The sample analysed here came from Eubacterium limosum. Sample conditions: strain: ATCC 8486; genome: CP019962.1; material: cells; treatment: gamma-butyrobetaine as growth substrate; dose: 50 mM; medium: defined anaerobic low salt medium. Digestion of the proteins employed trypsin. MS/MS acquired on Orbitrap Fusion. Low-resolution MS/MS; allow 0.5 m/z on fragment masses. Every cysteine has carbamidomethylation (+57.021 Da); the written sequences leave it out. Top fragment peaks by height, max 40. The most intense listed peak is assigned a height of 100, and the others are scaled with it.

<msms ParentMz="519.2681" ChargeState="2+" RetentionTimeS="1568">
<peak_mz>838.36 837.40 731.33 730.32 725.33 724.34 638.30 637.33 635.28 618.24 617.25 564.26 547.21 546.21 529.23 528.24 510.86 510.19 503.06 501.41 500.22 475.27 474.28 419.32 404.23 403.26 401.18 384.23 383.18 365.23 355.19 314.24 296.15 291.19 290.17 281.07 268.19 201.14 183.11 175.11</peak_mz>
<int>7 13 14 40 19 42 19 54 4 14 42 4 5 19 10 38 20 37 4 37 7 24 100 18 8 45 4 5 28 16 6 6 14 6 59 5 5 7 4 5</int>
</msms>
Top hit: EALSYAIDR - 99%
Modifications: none | Chemical formula: C45H72N12O16 | Precursor mass error: +2.6 ppm | Matched intensity: 80% | Bonds covered: 7 of 8 | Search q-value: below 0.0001 | Source protein: ABC transporter substrate-binding protein (B2M23_13675, A0AAC9QVZ9) | Residues: 307-315
Peak labels: y1+ = 175.11 | b2-H2O+ = 183.11 | b2+ = 201.14 | y2+ = 290.17 | b3-H2O+ = 296.15 | b3+ = 314.24 | b4-H2O+ = 383.18 | b4+ = 401.18 | y3+ = 403.26 | y3+ isotope = 404.23 | y7++ = 419.32 | y4+ = 474.28 | y4+ isotope = 475.27 | p-H2O++ = 510.19 | b5-H2O+ = 546.21 | b5-H2O+ isotope = 547.21 | b5+ = 564.26 | b6-H2O+ = 617.25 | b6-H2O+ isotope = 618.24 | b6+ = 635.28 | y5+ = 637.33 | y5+ isotope = 638.30 | y6+ = 724.34 | y6+ isotope = 725.33 | b7-H2O+ = 730.32 | b7-H2O+ isotope = 731.33 | y7+ = 837.40 | y7+ isotope = 838.36